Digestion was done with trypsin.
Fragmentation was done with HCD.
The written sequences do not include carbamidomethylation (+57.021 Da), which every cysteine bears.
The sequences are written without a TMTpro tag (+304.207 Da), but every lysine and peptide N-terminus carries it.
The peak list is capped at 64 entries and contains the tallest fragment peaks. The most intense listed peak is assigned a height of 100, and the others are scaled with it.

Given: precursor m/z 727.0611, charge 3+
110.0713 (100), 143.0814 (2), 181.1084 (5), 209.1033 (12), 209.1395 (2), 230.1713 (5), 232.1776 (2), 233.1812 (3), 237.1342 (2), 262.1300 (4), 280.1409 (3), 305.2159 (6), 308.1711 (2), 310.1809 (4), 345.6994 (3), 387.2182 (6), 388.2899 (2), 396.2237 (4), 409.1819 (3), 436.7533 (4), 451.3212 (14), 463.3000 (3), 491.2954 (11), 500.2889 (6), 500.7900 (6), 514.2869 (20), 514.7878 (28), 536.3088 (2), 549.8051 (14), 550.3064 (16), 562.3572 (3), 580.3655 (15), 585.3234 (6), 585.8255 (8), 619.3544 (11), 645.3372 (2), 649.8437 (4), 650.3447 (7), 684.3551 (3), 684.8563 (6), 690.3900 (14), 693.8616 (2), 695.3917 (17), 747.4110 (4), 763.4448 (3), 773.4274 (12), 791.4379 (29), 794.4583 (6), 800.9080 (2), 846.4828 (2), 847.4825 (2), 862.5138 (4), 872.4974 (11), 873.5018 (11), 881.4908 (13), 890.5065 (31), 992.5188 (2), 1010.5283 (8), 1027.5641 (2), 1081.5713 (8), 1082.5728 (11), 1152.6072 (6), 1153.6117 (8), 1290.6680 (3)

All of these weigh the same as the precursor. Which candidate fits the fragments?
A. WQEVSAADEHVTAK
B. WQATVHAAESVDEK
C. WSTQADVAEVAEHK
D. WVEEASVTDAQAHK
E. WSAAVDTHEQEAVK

The answer is B.

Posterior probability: 99%
Explained peaks: 110.0713 [H immonium], 143.0814 [int. AA], 181.1084 [int. HA-CO], 209.1033 [int. HA], 209.1395 [int. VH-CO], 237.1342 [int. VH], 280.1409 [int. HAA], 305.2159 [tag ion], 308.1711 [int. VHA], 409.1819 [int. HAAE], 451.3212 [y1], 463.3000 [a1], 491.2954 [b1], 514.2869 [b6 2+], 549.8051 [b7 2+], 550.3064 [b7 2+ 13C], 562.3572 [y2-H2O], 580.3655 [y2], 585.3234 [b8 2+], 585.8255 [b8 2+ 13C], 619.3544 [b2], 645.3372 [y9 2+], 649.8437 [b9 2+], 684.3551 [b10-H2O 2+], 690.3900 [b3], 695.3917 [y3], 763.4448 [a4], 773.4274 [b4-H2O], 791.4379 [b4], 794.4583 [y4], 862.5138 [a5], 872.4974 [b5-H2O], 873.5018 [b5-H2O 13C], 881.4908 [y5], 890.5065 [b5], 992.5188 [y6-H2O], 1010.5283 [y6], 1027.5641 [b6], 1081.5713 [y7], 1082.5728 [y7 13C], 1152.6072 [y8], 1153.6117 [y8 13C]